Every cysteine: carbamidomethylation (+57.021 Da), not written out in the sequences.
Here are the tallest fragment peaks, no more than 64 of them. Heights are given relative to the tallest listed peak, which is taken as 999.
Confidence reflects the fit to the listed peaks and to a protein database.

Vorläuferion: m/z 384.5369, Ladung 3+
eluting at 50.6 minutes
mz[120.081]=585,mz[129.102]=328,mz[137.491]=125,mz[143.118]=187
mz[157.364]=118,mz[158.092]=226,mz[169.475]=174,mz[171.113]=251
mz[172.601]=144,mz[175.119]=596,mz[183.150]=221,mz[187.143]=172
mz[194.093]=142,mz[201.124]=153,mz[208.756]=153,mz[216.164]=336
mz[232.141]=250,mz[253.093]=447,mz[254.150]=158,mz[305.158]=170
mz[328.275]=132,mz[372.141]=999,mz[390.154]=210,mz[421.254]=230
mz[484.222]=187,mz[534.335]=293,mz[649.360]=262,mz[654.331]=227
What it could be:
* HDHIDLVFR: 99%
PTMs: none
Elemental formula: C52H78N16O14
Theoretical neutral mass: 1150.5883 Da
Matched intensity: 54%
Cleavages seen: 6 of 8
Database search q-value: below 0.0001
Protein match: Formamidopyrimidine-DNA glycosylase (mutM, B4F0X6)
Organism: Proteus mirabilis
Annotated peaks:
- 372.141: b3-H2O
- 175.119: y1
- 120.081: imm. F
- 253.093: b2
- 534.335: y4
- 649.360: y5
- 421.254: y3
- 158.092: y1-NH3
- 390.154: b3
- 305.158: y2-NH3

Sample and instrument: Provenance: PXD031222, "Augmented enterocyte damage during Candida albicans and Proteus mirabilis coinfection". Species in the dataset: Candida albicans and Proteus mirabilis HI4320. Conditions of this sample: strain: HI4320; medium: KBM cell culture medium; treatment: none (unconditioned medium); time: 5 h. Protease used: trypsin. Measurements were performed with Q Exactive HF as the instrument.